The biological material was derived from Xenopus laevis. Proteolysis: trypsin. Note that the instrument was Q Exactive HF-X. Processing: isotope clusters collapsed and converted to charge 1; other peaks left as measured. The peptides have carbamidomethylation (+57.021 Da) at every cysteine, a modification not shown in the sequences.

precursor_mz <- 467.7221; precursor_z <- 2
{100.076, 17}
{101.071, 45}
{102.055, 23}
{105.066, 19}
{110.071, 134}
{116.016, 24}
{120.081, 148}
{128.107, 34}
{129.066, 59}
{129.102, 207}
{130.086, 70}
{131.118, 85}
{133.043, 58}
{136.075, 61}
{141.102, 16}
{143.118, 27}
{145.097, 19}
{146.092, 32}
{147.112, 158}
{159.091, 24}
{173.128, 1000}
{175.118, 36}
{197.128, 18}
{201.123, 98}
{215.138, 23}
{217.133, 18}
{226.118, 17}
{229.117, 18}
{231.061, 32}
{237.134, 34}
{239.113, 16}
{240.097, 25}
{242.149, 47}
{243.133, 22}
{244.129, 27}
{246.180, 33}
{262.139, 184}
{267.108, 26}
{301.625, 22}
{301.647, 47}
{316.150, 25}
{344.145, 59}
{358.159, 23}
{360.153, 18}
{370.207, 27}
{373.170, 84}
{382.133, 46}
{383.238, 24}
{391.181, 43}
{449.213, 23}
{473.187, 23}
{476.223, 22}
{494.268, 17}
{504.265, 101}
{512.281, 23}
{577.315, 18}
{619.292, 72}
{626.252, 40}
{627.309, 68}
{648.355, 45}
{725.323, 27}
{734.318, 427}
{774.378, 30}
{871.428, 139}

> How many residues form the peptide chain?
Its length is 8 residues.

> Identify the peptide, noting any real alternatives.
SIDDLEDK - 99%

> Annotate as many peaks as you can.
102.055  imm E
129.102  y1-H2O
130.086  y1-NH3
147.112  y1
173.128  a2
201.123  b2
215.138  internal LE-CO
229.117  internal ID
231.061  internal DD
243.133  internal LE
244.129  y2-H2O
262.139  y2
316.150  b3
344.145  internal IDD
358.159  internal DLE
373.170  y3-H2O
391.181  y3
473.187  internal DDLE
504.265  y4
619.292  y5
734.318  y6

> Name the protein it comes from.
MGC64401 protein (tpm4.L, Q7SYY4), residues 252 to 259 (shared; other genes: 1).

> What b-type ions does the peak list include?
b2 and b3.

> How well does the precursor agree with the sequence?
That is an error of +0.6 ppm, since the calculated m/z is 467.7218.

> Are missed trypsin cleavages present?
No, none.